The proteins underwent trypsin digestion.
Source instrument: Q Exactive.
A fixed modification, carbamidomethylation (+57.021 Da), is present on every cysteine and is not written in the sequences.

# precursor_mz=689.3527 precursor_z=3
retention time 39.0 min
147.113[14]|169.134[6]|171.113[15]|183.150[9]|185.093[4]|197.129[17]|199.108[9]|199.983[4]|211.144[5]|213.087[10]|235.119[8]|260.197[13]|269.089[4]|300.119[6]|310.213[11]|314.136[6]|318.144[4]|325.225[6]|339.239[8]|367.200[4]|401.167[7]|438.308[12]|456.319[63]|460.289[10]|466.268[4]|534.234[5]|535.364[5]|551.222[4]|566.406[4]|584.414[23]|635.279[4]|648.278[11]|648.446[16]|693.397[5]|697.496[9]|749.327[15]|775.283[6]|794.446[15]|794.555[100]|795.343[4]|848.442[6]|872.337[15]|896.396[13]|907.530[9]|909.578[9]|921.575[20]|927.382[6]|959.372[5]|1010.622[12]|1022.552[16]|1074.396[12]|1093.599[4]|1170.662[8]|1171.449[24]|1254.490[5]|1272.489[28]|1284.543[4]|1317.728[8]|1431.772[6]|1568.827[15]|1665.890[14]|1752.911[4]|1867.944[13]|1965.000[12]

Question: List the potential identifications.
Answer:
1) TPDSPHNFCTDPIKPVIK 99%

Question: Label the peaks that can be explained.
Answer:
147.113  y1
260.197  y2
456.319  y4
584.414  y5
697.496  y6
794.555  y7
909.578  y8
1010.622  y9
1170.662  y10
1317.728  y11
1431.772  y12
1568.827  y13
1665.890  y14
1752.911  y15
1867.944  y16
1965.000  y17
199.108  b2
314.136  b3
401.167  b4
635.279  b6
318.144  b6++
749.327  b7
896.396  b8
1272.489  b11
438.308  y4-H2O
1254.490  b11-H2O
171.113  a2
169.134  internal PV-CO
183.150  internal PI-CO
185.093  internal SP
197.129  internal PV
211.144  internal PI
213.087  internal PD
235.119  internal PH
300.119  internal PDS
310.213  internal PVI
325.225  internal KPV
339.239  internal PIK
534.234  internal PDSPH
535.364  internal PIKPV
648.278  internal PDSPHN
648.446  internal PIKPVI
Further peaks fit a co-eluting peptide: GNNADITVQVGYK, 2+, precursor 689.85. Ions: y3 367.200, y4 466.268, y6 693.397, y7 794.446, y8 907.530, y9 1022.552, y10 1093.599